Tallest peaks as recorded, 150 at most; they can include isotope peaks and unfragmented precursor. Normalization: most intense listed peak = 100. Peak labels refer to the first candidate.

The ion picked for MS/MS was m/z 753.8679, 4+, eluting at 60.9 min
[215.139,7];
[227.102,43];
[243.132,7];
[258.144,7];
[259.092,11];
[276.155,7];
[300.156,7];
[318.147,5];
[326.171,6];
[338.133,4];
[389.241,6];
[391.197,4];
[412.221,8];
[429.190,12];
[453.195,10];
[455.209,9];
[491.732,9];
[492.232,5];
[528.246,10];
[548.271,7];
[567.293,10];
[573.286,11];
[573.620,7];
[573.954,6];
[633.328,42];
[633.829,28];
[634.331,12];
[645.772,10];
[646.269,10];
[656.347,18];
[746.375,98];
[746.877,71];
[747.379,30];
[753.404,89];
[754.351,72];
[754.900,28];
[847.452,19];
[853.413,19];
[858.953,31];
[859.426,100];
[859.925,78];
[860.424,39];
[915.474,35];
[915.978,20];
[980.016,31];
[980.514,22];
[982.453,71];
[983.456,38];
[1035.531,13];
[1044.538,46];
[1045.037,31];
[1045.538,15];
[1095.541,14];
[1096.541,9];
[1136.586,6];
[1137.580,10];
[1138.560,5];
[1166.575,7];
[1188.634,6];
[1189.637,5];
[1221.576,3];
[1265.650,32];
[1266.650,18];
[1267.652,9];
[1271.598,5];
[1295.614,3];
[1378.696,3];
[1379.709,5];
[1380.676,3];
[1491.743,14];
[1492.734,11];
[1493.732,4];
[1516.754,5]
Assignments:
276.155	y2 +EK
1265.650	y10
633.328	y10^2
1491.743	y12 +PE
746.375	y12^2
859.426	y14^2 +PE
573.286	y14^3
528.246	b5
853.413	b8 +PEV
982.453	b9 +E
1095.541	b10 +L
1166.575	b11 +A
1295.614	b12 +E
258.144	y2-18
215.139	int. EL-28
227.102	int. EP
243.132	int. EL
259.092	int. EE
326.171	int. PEV
453.195	int. EPEP
573.620	y14^3 13C
573.954	y14^3 13C2
633.829	y10^2 13C
634.331	y10^2 13C2
746.877	y12^2 13C
747.379	y12^2 13C2
859.925	y14^2 13C
860.424	y14^2 13C2
983.456	b9 13C
1096.541	b10 13C
1266.650	y10 13C
1267.652	y10 13C2
1492.734	y12 13C
1493.732	y12 13C2
Peptide call: VPVCEPEVELAEPEPEPELEHVREEK, probability 0.90
PTMs: none
Chemical formula: C131H206N32O47S
Calculated mass: 3011.4434 Da
Precursor mass error: -0.3 ppm
Protein match: G2/mitotic-specific cyclin-B1 (Ccnb1, P24860)
Residues: 86-111
Protein's organism: Mus musculus
Neutral mass: 3011.442 Da
Order not fixed by the main ion series: V1-E5, P6-V8, P13-E14, P15-E16, P17-E24, E25-K26

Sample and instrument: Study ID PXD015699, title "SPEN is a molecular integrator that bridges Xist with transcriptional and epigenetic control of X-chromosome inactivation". In terms of species, the sample is from Mus musculus. Protein digestion was performed with trypsin. Tandem mass spectra were obtained on Q Exactive HF-X by means of HCD fragmentation.